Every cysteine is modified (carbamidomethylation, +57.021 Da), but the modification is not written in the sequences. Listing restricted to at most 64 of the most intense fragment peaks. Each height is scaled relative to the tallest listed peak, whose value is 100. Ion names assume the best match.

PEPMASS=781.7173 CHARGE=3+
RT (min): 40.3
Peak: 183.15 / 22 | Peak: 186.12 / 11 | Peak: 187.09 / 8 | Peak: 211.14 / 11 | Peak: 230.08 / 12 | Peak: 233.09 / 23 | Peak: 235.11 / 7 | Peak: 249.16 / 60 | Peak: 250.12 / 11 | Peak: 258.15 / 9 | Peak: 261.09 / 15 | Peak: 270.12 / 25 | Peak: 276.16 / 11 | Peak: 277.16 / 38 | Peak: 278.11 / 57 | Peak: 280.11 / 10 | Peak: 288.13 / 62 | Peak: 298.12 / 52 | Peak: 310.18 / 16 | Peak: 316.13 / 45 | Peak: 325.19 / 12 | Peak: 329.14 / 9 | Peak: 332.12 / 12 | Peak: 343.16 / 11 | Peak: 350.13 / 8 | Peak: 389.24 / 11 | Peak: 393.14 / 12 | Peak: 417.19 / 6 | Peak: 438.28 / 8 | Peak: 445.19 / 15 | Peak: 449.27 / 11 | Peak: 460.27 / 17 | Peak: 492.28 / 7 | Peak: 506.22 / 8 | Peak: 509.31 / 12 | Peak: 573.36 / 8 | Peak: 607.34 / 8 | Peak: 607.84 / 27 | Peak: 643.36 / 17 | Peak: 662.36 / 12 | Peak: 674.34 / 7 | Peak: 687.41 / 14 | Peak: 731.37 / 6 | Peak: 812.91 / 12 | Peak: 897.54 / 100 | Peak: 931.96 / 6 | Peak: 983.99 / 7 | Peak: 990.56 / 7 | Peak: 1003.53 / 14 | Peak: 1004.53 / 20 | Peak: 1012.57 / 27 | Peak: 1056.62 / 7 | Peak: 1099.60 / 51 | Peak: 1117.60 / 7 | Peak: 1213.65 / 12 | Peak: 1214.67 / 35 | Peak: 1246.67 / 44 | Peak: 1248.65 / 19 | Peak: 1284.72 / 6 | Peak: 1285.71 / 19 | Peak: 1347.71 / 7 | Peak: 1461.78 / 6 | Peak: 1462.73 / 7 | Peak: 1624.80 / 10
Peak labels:
- 250.12: a2
- 261.09: b2-NH3
- 278.11: b2
- 310.18: y2
- 674.34: y11++
- 731.37: y12++
- 812.91: y13++
- 983.99: y16++
- 990.56: y8
- 1248.65: y10
- 1347.71: y11
- 1624.80: y13
ID: YNVNDIYNVEEHMSVLLYK
Conf.: good
Elemental formula: C106H159N25O33S; Backbone bonds with an ion: 8 of 18; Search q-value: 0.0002; Neutral mass: 2342.130 Da
Likely co-fragmented peptide: EWFSDPLNLAIEK, charge 2, m/z 781.40; its peaks: y2 276.16, b2 316.13, y3 389.24, y5 573.36, y6 687.41, y8 897.54, y9 1012.57, y10 1099.60, y11 1246.67

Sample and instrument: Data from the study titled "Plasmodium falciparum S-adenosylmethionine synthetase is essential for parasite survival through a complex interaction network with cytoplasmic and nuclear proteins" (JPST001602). Recorded for this sample: organism: Plasmodium falciparum; strain: NF54; extract: streptavidin pull-down of biotinylated proteins; method: nanoLC-MS/MS Orbitrap Exploris 480 DDA positive mode. Protein digestion was performed with trypsin. Which fragmentation method? HCD.